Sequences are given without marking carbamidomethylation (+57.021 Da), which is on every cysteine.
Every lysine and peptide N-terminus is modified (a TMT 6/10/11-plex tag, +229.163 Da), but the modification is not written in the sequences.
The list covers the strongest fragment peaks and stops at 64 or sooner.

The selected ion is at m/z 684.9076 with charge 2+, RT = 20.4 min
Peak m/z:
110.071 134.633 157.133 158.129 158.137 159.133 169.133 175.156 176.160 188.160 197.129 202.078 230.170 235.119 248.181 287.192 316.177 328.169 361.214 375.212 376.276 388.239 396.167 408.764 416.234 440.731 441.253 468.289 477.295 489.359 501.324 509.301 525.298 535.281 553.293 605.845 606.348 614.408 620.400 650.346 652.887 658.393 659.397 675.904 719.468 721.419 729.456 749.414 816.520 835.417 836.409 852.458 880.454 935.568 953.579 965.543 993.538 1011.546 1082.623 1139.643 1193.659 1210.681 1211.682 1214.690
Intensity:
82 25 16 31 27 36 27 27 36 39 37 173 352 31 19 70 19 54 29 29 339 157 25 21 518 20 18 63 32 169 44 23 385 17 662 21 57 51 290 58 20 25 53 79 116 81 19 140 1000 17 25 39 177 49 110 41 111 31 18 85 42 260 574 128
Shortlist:
1. GEHPVMIK, 99%
Modified residues: only the fixed ones; Elemental formula: C56[13C]8H107N13[15N]2O15S; Monoisotopic mass: 1367.8001 Da; Precursor error: +0.4 ppm; Intensity explained: 72%; Source protein: Alpha/beta hydrolase (EU348_20090, A0A411DSJ0); Residues: 217-224; Order not fixed by the main ion series: none
Assignments: H immonium = 110.071 | int. PV-CO = 169.133 | int. PV = 197.129 | tag ion = 230.170 | int. HP = 235.119 | b1 = 287.192 | int. PVM = 328.169 | b5 2+ = 375.212 | y1 = 376.276 | a2 = 388.239 | y5 2+ = 408.764 | b2 = 416.234 | b6 2+ = 440.731 | int. PVMI = 441.253 | y6 2+ = 477.295 | y2 = 489.359 | a3 = 525.298 | b3-H2O = 535.281 | b3 = 553.293 | y3 = 620.400 | b4 = 650.346 | prec-H2O 2+ = 675.904 | y4 = 719.468 | a5 = 721.419 | b5 = 749.414 | y5 = 816.520 | a6 = 852.458 | b6 = 880.454 | y6 = 953.579 | a7 = 965.543 | b7 = 993.538 | y7 = 1082.623

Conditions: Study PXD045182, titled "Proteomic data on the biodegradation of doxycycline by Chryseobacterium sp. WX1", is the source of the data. Species: Chryseobacterium sp. P567. Sample details: strain: WX1; material: cells; time: 24 h; medium: doxycycline degradation medium. For digestion, trypsin was used. Instrument and fragmentation method: Orbitrap Exploris 480, HCD.